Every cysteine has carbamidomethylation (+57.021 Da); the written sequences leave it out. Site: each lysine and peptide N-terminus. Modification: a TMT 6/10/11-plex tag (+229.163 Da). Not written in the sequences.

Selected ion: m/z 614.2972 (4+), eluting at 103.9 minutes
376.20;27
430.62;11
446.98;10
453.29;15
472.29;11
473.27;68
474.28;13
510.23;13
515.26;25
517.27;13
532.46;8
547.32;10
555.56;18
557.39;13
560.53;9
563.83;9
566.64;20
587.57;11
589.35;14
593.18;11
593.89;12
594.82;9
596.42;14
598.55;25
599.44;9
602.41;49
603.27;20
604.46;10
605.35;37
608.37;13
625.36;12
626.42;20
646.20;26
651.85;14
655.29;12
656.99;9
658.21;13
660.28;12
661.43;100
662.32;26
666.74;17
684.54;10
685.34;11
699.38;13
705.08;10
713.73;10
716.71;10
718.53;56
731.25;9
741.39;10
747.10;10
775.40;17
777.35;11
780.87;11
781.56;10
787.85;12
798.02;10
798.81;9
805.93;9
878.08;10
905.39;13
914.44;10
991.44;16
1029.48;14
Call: WTPYQGCEALCCPEPK
Est. probability: 0.99
Other candidates: none
Calculated mass: 2453.1584 Da
Bond coverage: 10 of 15
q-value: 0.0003
Protein's organism: Homo sapiens
Order not fixed by the main ion series: W1-T2, P3-Y4, A9-L10, P13-E14
Fragment annotation:
376.20;27 y1
430.62;11 unassigned
446.98;10 unassigned
453.29;15 unassigned
472.29;11 unassigned
473.27;68 y2
474.28;13 y2 isotope
510.23;13 unassigned
515.26;25 unassigned
517.27;13 b2
532.46;8 unassigned
547.32;10 unassigned
555.56;18 unassigned
557.39;13 unassigned
560.53;9 unassigned
563.83;9 unassigned
566.64;20 unassigned
587.57;11 unassigned
589.35;14 unassigned
593.18;11 unassigned
593.89;12 unassigned
594.82;9 unassigned
596.42;14 unassigned
598.55;25 unassigned
599.44;9 unassigned
602.41;49 y3 or y8++
603.27;20 unassigned
604.46;10 unassigned
605.35;37 unassigned
608.37;13 unassigned
625.36;12 unassigned
626.42;20 b8++
646.20;26 unassigned
651.85;14 unassigned
655.29;12 unassigned
656.99;9 unassigned
658.21;13 unassigned
660.28;12 unassigned
661.43;100 unassigned
662.32;26 unassigned
666.74;17 y9++
684.54;10 unassigned
685.34;11 unassigned
699.38;13 y4
705.08;10 unassigned
713.73;10 unassigned
716.71;10 unassigned
718.53;56 b10++
731.25;9 unassigned
741.39;10 unassigned
747.10;10 y10++
775.40;17 y11++
777.35;11 b4
780.87;11 unassigned
781.56;10 unassigned
787.85;12 unassigned
798.02;10 unassigned
798.81;9 unassigned
805.93;9 unassigned
878.08;10 unassigned
905.39;13 b5
914.44;10 unassigned
991.44;16 b14++
1029.48;14 unassigned

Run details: This sample is of Homo sapiens origin. Proteolytic enzyme: trypsin. Run on Orbitrap Fusion, fragmented with CID. Expect fragment mass errors of up to 0.5 m/z.